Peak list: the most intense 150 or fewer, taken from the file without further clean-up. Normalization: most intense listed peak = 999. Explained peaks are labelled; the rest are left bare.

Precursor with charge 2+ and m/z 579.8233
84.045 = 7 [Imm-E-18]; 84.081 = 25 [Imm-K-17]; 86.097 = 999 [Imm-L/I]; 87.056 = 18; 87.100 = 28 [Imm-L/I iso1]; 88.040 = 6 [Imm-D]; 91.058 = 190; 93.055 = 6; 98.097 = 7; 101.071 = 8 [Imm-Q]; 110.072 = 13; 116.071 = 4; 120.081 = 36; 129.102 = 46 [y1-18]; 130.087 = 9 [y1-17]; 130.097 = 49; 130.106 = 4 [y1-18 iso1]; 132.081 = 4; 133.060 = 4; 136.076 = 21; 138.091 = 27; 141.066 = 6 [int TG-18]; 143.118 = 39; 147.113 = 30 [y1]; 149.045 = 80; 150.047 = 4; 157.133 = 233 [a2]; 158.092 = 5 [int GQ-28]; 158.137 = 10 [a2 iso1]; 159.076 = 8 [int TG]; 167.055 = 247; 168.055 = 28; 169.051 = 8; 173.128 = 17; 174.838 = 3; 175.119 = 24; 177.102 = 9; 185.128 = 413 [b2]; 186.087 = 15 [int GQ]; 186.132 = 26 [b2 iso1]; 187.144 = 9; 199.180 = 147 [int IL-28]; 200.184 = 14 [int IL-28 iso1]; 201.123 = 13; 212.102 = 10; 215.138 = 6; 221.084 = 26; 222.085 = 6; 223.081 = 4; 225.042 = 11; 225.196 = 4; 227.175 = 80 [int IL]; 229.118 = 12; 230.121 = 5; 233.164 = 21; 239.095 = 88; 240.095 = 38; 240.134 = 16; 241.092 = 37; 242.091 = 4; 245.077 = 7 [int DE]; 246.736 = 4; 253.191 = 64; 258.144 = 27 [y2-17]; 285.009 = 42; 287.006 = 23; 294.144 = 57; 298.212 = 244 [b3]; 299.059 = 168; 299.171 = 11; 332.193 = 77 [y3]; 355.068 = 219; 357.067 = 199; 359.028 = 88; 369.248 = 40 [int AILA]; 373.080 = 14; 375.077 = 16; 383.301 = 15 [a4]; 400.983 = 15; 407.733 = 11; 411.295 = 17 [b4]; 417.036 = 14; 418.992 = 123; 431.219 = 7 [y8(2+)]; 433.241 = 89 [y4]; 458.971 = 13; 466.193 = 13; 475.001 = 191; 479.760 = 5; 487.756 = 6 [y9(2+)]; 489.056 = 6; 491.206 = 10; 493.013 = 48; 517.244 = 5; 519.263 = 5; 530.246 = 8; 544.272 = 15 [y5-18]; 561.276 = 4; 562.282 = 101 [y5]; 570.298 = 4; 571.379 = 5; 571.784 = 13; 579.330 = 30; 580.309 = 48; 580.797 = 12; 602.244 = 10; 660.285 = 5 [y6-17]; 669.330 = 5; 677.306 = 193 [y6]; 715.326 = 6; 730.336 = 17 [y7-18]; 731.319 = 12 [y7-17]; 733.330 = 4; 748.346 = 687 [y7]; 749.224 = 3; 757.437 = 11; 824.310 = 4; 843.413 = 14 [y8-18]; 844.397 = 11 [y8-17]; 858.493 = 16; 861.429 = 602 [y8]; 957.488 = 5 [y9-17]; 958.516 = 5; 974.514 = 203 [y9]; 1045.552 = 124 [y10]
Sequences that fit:
- LAILADETGQK - 0.99
PTMs: none
Chemical formula: C50H87N13O18
Monoisotopic mass: 1157.6292 Da
Precursor mass error: +2.5 ppm
Intensity explained: 63%
Backbone bonds with an ion: 9 of 10
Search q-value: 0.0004

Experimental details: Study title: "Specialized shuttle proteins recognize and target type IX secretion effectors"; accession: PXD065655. Species: Flavobacterium johnsoniae. Recorded for this sample: strain: CJ1827 (streptomycin-resistant derivative of ATCC 17061); material: cell lysate; medium: Casitone Yeast Extract (CYE); extract: anti-GFP co-immunoprecipitation after DSSO cross-linking. The peptides result from digestion with trypsin. Acquisition was done on Q Exactive Plus. Fragment peaks have been charge-reduced to 1+ wherever their charge could be determined.